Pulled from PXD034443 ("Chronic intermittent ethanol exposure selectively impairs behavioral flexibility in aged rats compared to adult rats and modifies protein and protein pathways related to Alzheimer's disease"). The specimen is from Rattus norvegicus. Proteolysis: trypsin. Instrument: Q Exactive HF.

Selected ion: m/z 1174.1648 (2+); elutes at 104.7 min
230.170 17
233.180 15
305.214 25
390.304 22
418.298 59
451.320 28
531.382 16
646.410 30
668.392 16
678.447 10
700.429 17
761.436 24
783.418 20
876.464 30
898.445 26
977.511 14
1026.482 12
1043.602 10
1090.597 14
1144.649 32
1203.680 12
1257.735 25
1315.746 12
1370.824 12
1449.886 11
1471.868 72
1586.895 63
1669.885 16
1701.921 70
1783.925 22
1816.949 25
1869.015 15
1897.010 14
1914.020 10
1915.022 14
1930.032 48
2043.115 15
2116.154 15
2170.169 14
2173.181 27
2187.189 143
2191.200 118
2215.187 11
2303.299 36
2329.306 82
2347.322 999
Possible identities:
1) [+304.2071]-ILDDDTIITTLENLK[+304.2071] and a sodium ion in place of a proton (+21.982 Da), position not fixed by the fragments: fairly confident, 90%
Assignments:
451.320	y1 +K[+304.2071]
678.447	y3 +NL
1043.602	y6 +TLE[+21.9819]
1144.649	y7 +T
1257.735	y8 +I
1370.824	y9 +I
1471.868	y10 +T
1586.895	y11 +D
1701.921	y12 +D
1816.949	y13 +D
1930.032	y14 +L
418.298	b1 +[+304.2071]-I
531.382	b2 +L
646.410	b3 +D
761.436	b4 +D
876.464	b5 +D
977.511	b6 +T
1090.597	b7 +I
1203.680	b8 +I
1669.885	b12
1783.925	b13 +N
1897.010	b14 +L
390.304	a1
1869.015	a14
2347.322	prec
305.214	intact tag